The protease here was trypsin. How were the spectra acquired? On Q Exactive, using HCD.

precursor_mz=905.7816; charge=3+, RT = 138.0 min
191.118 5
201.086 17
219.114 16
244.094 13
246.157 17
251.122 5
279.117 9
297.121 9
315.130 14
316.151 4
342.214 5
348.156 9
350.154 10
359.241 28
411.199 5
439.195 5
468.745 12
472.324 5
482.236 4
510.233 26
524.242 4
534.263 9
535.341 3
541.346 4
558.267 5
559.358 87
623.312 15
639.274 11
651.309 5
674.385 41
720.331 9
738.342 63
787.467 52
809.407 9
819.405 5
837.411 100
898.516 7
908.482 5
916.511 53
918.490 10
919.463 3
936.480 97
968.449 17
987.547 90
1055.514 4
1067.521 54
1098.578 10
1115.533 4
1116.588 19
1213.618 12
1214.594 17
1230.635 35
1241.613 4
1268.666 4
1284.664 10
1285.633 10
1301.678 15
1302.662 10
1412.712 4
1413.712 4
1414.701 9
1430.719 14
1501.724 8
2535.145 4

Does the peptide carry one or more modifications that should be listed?
No, none to report.

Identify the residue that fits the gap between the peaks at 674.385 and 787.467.
The peaks are 113.082 apart, matching leucine or isoleucine (L/I) with residue mass 113.084.

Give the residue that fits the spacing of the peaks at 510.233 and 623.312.
Difference 113.079, in line with leucine or isoleucine (L/I) (residue mass 113.084).

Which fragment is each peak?
191.118 int(FA-CO), 201.086 int(AE), 219.114 int(FA), 244.094 int(NE), 246.157 y2, 251.122 int(MF-CO), 279.117 int(MF), 297.121 int(EAN-H2O), 315.130 int(EAN), 316.151 int(LDS), 342.214 y3-NH3, 348.156 int(FAE), 350.154 int(MFA), 359.241 y3, 411.199 a4, 439.195 b4, 468.745 b9^2, 472.324 y4, 482.236 a5, 510.233 b5, 534.263 b10^2, 541.346 y5-H2O, 559.358 y5, 623.312 b6, 674.385 y6, 720.331 b7-H2O, 738.342 b7, 787.467 y7, 819.405 b8-H2O, 837.411 b8, 908.482 a9, 916.511 y8, 936.480 b9, 987.547 y9, 1067.521 b10, 1098.578 y10-H2O, 1116.588 y10, 1213.618 y11-NH3, 1214.594 b11, 1230.635 y11, 1285.633 b12, 1301.678 y12, 1412.712 y13-H2O, 1413.712 y13-H2O isotope, 1430.719 y13

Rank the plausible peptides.
VSDHALDVVMFAEANEAELDSILAR [firm, 99%]